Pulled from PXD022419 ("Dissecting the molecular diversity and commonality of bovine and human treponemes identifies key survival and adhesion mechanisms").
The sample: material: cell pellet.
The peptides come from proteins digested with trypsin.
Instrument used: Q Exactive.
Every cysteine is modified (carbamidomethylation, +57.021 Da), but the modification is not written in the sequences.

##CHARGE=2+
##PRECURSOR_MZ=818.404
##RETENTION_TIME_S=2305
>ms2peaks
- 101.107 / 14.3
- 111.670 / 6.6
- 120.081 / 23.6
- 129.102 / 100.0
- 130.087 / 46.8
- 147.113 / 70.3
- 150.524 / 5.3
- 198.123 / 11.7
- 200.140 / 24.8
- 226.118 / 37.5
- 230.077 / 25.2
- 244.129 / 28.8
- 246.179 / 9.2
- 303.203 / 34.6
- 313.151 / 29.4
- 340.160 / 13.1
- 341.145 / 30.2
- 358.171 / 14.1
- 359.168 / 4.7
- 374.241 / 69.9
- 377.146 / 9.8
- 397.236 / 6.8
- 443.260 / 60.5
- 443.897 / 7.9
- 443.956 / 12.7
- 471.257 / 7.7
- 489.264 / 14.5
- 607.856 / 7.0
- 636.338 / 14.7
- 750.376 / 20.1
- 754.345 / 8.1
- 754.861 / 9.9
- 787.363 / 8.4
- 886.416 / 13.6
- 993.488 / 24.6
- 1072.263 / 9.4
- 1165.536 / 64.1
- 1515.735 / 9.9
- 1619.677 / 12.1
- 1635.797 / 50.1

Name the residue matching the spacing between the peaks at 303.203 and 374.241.
Taking the difference yields 71.038, in agreement with alanine (A), residue mass 71.037.

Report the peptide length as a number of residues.
Peptide length = 16 residues.

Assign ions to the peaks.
[(147.11, "y1 +K"), (246.18, "y2 +V"), (303.20, "y3 +G"), (374.24, "y4 +A"), (489.26, "y5 +D"), (636.34, "y6 +F"), (750.38, "y7 +N"), (993.49, "y10 +SGV"), (1165.54, "y12 +GD"), (754.35, "y15^2 +DNI"), (244.13, "b2 +KD"), (358.17, "b3 +N"), (471.26, "b4 +I"), (787.36, "b8"), (886.42, "b9 +V"), (129.10, "y1-18"), (130.09, "y1-17"), (226.12, "b2-18"), (340.16, "b3-18"), (341.15, "b3-17"), (101.11, "a1"), (443.26, "a4"), (1635.80, "precursor"), (230.08, "int(DN)"), (377.15, "int(NFD)"), (120.08, "F immonium")]

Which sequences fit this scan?
KDNIGDSGVNFDAGVK [99%]

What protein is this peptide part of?
Major surface protein (FUT82_13720, A0AAE6IVI7, Treponema phagedenis), residues 216 to 231.

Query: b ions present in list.
b2, b3, b4, b8 and b9.